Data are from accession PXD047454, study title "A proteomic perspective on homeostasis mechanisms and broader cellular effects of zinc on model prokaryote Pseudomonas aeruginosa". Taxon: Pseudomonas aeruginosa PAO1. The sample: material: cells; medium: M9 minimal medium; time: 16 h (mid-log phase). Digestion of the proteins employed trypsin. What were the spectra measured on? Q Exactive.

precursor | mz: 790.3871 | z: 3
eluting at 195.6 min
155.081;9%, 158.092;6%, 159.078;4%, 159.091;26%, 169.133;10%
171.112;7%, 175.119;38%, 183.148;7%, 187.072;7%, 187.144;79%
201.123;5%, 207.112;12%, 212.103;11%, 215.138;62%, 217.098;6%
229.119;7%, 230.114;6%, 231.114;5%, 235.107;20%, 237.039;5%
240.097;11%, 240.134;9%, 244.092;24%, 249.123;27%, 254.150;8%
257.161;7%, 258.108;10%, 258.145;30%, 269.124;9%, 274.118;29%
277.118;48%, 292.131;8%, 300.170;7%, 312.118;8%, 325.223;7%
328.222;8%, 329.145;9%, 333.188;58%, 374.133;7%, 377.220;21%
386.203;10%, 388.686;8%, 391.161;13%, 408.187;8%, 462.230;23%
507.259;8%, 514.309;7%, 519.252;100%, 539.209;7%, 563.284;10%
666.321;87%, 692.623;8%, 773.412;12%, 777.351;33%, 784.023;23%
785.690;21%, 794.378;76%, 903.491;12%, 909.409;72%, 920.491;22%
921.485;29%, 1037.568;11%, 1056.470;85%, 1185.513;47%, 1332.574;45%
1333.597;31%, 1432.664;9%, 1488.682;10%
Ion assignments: 175.12: y(1)+; 333.19: y(3)+; 462.23: y(4)+; 519.25: y(5)+; 666.32: y(6)+; 794.38: y(7)+; 909.41: y(8)+; 1056.47: y(9)+; 1185.51: y(10)+; 1332.57: y(11)+; 1488.68: y(13)+; 215.14: b(2)+; 328.22: b(3)+; 514.31: b(4)+; 1037.57: b(10)+; 158.09: y(1)-NH3+; 777.35: y(7)-NH3+; 388.69: y(7)-H2O++; 920.49: b(9)-H2O+; 921.49: b(9)-NH3+; 187.14: a(2)+; 155.08: internal-GP; 187.07: internal-GE; 244.09: internal-DQ; 249.12: internal-FE-CO; 254.15: internal-GPV; 269.12: internal-NGP; 277.12: internal-FE; 300.17: internal-LW; 391.16: internal-FDQ; 539.21: internal-FEFD; 159.09: W immonium
Plausible peptides:
  TILWNGPVGVFEFDQFGEGTR (0.99)
Modified residues: none; Calculated monoisotopic mass: 2368.1488 Da; Precursor mass error: -3.9 ppm; Matched intensity: 73%; Bond coverage: 14 of 20; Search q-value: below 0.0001; Source protein: Phosphoglycerate kinase (pgk, Q9I5Y4); Protein positions: 303-323; Taxon: Pseudomonas aeruginosa; Measured neutral mass: 2368.139 Da